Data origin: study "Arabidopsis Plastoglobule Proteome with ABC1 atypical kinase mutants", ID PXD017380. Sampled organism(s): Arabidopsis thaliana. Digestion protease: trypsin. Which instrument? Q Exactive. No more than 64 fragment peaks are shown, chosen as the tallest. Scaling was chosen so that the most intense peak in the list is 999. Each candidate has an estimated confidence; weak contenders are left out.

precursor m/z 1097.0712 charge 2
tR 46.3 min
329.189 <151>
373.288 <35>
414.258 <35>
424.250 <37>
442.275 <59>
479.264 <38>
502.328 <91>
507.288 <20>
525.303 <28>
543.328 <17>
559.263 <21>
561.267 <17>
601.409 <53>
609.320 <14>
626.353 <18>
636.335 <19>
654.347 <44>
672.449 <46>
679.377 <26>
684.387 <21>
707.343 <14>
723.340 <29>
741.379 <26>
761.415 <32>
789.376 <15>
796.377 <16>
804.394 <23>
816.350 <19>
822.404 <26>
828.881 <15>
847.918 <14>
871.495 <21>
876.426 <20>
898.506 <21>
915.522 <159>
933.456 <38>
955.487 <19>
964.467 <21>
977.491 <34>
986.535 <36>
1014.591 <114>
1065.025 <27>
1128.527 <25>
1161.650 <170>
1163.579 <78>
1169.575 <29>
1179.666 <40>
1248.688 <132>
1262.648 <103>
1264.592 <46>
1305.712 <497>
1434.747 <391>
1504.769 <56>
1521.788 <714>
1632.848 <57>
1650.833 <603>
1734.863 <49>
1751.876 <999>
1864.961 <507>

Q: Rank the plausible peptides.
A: SAGILTESEGSFVNEAVELLK
How sure: very high

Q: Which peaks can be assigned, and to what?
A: b_4 = 329.189, y_3 = 373.288, b_5-H2O = 424.250, b_5 = 442.275, y_4 = 502.328, b_6-H2O = 525.303, b_7-H2O = 654.347, b_8-H2O = 741.379, y_8-NH3 = 898.506, y_8 = 915.522, y_9 = 1014.591, y_10 = 1161.650, y_11 = 1248.688, y_12 = 1305.712, y_13 = 1434.747, y_14-NH3 = 1504.769, y_14 = 1521.788, y_15 = 1650.833, y_16-NH3 = 1734.863, y_16 = 1751.876, y_17 = 1864.961

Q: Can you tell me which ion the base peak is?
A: The annotation at m/z 1751.876 is y_16, which stands for the last 16 residues (TESEGSFVNEAVELLK), charge 1+.